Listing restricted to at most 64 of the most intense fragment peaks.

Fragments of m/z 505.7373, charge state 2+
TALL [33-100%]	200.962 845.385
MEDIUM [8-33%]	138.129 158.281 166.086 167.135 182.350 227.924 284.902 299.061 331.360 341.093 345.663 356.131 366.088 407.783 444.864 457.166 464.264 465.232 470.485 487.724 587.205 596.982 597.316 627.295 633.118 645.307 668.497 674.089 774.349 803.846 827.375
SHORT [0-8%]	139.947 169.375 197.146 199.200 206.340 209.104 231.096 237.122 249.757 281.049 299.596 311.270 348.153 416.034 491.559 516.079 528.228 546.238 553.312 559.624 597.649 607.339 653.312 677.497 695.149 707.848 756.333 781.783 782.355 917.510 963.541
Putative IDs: {"DLESTVEAF": 0.99}
Formula: C44H67N9O18
Mass error: -0.4 ppm
Matched intensity: 21%
Bonds covered: 6 of 8
Neutral mass: 1009.460 Da
Order taken from the database: D1-L2, S4-T5
Ions assigned: 845.385 is b8, 774.349 is b7, 645.307 is b6, 627.295 is b6-H2O, 827.375 is b8-H2O, 465.232 is y4, 166.086 is y1, 348.153 is y3-H2O, 237.122 is y2, 546.238 is b5, 653.312 is y6, 528.228 is b5-H2O, 782.355 is y7, 756.333 is b7-H2O

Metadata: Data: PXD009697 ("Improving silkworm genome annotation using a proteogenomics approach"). Sample organism: Bombyx mori. Proteins extracted, separated by SDS-PAGE, in-gel digested; peptides analysed by shotgun nanoflow LC-MS/MS on an Ettan MDLC system coupled to an LTQ-Orbitrap. Protein cleavage by trypsin. The spectra were recorded on LTQ Orbitrap.